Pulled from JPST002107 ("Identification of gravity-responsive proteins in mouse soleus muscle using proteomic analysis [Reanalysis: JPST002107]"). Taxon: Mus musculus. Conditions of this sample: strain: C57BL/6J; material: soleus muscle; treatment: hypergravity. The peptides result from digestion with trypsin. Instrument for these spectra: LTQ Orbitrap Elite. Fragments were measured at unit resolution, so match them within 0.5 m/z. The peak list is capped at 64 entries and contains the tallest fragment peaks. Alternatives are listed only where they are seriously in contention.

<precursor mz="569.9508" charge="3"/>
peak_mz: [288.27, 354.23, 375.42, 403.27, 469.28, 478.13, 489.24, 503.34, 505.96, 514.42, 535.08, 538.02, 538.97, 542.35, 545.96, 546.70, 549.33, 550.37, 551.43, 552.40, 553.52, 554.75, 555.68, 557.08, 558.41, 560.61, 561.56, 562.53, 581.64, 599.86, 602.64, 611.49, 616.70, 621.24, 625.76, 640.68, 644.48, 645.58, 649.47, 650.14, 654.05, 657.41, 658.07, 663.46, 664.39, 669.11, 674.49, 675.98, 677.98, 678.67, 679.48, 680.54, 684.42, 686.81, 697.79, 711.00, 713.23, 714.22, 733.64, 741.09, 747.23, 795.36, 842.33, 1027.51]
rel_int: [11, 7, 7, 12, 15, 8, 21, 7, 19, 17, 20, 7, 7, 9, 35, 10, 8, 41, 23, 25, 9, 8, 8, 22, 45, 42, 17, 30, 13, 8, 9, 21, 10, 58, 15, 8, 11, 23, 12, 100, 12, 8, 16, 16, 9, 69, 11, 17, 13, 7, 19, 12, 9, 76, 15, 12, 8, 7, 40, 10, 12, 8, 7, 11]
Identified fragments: 288.27 -> y2; 354.23 -> b3-H2O; 403.27 -> y3; 469.28 -> b4-H2O; 489.24 -> y7²⁺ or y11³⁺; 514.42 -> b8-H2O²⁺; 545.96 -> y8²⁺; 550.37 -> y4; 611.49 -> y9²⁺; 644.48 -> b10-H2O²⁺; 663.46 -> y5; 664.39 -> y5 isotope; 669.11 -> y10²⁺; 711.00 -> b11²⁺; 733.64 -> y11²⁺; 842.33 -> b7-H2O
Putative peptide: ELEDMNQK(+57.02)LFDLR - 75%
Measured neutral mass: 1706.831 Da